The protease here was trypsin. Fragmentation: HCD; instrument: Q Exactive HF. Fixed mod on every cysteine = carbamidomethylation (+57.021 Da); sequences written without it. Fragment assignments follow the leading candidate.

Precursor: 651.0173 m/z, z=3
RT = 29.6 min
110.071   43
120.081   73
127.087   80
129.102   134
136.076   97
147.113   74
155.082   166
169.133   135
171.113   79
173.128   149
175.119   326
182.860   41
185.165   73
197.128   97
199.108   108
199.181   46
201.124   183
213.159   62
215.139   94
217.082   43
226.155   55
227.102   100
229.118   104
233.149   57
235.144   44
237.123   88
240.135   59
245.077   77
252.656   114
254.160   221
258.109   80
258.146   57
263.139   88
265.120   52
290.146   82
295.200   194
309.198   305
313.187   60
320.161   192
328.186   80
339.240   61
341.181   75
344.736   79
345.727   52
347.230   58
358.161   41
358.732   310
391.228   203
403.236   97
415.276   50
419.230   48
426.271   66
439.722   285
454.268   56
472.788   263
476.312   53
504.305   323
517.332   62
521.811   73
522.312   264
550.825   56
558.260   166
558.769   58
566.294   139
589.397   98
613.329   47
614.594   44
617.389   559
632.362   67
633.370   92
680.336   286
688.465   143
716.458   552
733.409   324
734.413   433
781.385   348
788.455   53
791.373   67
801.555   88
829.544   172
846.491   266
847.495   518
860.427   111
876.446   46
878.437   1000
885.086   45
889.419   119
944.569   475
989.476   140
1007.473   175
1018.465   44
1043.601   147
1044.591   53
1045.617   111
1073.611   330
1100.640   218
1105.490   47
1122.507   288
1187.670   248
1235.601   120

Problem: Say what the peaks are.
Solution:
Imm-H 110.071
Imm-Y 136.076
internal PT-CO 171.113
y1 175.119
internal IV-CO 185.165
internal PT 199.108
internal LD-CO 201.124
internal IV 213.159
internal DE-CO 217.082
internal EP 227.102
internal LD 229.118
internal DE 245.077
b4 2+ 252.656
b2 254.160
y2 290.146
b5 2+ 309.198
internal VLD 328.186
internal LDE 358.161
b6 2+ 358.732
b7 2+ 415.276
y7 2+ 439.722
b8 2+ 472.788
a4 476.312
b4 504.305
y4 566.294
a5 589.397
b5 617.389
y5 680.336
a6 688.465
b6 716.458
y6 781.385
b7 829.544
y7-H2O 860.427
y7 878.437
b8 944.569
y8-H2O 989.476
y8 1007.473
a9 1045.617
b9 1073.611
y9-NH3 1105.490
y9 1122.507
y10 1235.601

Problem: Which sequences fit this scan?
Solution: RPHLIVLDEPTNYLDR
Match probability: 99%

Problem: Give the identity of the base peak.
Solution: For m/z 878.437, the assignment is y7: the last 7 residues (PTNYLDR), charge 1+.